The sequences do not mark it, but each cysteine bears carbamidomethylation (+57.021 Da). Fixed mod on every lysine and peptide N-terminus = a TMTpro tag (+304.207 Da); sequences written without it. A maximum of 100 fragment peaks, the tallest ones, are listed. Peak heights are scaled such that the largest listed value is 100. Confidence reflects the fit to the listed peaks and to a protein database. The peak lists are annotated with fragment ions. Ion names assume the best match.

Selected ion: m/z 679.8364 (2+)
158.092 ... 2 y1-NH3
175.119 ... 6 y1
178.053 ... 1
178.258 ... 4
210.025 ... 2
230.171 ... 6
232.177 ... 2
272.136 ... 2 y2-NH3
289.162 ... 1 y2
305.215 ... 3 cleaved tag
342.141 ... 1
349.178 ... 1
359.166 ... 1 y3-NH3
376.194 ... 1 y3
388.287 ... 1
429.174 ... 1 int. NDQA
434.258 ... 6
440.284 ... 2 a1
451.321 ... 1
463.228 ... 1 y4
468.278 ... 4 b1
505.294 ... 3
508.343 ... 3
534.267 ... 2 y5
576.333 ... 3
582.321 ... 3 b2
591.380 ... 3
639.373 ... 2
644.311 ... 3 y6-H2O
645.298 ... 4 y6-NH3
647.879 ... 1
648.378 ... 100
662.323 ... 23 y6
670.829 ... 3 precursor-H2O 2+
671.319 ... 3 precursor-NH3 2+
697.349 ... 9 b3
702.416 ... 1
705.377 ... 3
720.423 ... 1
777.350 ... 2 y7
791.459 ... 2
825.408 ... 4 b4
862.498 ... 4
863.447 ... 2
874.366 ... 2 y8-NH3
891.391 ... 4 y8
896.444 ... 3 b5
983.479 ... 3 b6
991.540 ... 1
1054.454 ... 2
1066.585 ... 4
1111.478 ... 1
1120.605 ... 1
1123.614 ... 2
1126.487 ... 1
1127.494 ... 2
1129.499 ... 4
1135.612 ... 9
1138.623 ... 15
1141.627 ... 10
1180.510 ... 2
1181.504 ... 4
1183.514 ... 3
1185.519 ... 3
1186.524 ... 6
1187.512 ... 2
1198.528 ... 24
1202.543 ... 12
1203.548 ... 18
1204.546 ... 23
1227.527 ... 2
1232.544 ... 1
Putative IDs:
* YNDQASSNR (confidence 99%)
PTMs: only the fixed ones; Mass error: +2.6 ppm; Explained intensity: 23%; Bonds covered: 8 of 8; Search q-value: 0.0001; Protein match: 3222402P14Rik protein (Ppp2r3a, B2RXC8); Protein's organism: Mus musculus; Observed mass: 1357.658 Da; Order taken from the database: none

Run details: Sample from Mus musculus. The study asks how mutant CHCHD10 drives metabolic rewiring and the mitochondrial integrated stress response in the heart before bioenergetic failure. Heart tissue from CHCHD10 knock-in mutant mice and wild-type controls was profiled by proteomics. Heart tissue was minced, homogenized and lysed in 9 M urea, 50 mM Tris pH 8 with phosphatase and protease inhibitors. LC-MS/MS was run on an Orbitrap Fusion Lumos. Experimental condition: material: heart. Enzymatic digestion was performed using trypsin. Instrument: Orbitrap Fusion Lumos; fragmentation: HCD.